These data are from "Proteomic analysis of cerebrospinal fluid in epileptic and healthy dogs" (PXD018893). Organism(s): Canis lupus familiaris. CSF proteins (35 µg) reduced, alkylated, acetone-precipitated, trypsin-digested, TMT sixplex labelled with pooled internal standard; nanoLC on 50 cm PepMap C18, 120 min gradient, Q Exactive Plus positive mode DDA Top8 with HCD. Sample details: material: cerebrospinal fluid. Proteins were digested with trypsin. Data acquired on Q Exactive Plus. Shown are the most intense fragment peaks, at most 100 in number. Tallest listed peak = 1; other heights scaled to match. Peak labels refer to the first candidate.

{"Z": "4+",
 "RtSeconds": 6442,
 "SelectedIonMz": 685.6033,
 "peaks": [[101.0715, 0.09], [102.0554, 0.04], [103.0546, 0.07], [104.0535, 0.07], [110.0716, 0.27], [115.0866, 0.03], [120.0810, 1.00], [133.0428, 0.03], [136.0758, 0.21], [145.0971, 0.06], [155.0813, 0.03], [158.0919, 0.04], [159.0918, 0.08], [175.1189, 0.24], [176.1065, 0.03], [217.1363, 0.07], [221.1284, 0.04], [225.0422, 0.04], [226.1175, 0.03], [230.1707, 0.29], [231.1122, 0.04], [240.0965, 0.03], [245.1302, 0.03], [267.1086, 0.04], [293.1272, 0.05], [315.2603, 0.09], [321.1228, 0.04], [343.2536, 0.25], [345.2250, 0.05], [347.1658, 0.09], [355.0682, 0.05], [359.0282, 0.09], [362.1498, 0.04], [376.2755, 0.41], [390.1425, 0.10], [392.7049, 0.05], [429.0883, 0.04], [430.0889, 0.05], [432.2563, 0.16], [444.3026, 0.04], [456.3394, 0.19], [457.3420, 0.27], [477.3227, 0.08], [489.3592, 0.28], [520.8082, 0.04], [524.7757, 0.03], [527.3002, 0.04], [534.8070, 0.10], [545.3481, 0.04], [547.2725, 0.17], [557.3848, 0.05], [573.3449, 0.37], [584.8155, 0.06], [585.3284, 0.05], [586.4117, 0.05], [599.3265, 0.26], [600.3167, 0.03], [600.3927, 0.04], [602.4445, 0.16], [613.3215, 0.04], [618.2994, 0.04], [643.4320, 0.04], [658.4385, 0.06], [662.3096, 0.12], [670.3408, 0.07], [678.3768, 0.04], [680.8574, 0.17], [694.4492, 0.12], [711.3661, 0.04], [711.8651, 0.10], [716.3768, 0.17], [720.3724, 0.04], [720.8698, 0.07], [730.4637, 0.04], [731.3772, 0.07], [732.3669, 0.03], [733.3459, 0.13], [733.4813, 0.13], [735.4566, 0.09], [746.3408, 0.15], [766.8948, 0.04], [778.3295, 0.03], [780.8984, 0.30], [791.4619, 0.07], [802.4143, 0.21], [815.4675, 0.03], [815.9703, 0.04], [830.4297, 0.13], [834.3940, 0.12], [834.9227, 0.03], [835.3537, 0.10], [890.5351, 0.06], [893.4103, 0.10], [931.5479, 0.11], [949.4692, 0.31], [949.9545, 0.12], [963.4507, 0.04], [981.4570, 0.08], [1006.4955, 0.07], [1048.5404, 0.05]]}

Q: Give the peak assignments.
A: 102.0554 (imm(E)), 110.0716 (imm(H)), 120.0810 (imm(F)), 136.0758 (imm(Y)), 158.0919 (y1-NH3), 175.1189 (y1), 230.1707 (intact tag), 345.2250 (y3), 432.2563 (y4), 534.8070 (b8(2+)), 599.3265 (b9(2+)), 600.3927 (b4), 662.3096 (y6), 680.8574 (b10(2+)), 716.3768 (b11(2+)), 733.3459 (y7), 780.8984 (b12(2+)), 830.4297 (b13(2+)), 834.3940 (y8), 931.5479 (b7), 963.4507 (y9-H2O), 981.4570 (y9)

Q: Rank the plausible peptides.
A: (+229.16)-SLGISPFHEYAEVVFTAN(+0.98)DSGLR - 0.98

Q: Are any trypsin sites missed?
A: None.

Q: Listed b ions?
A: b4, b7, b8, b9, b10, b11, b12 and b13.

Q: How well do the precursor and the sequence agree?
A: A theoretical m/z of 685.6011 puts the error at +3.2 ppm.

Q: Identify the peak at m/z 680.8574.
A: m/z 680.8574, ion b10(2+), the first 10 residues (SLGISPFHEY), charge 2+.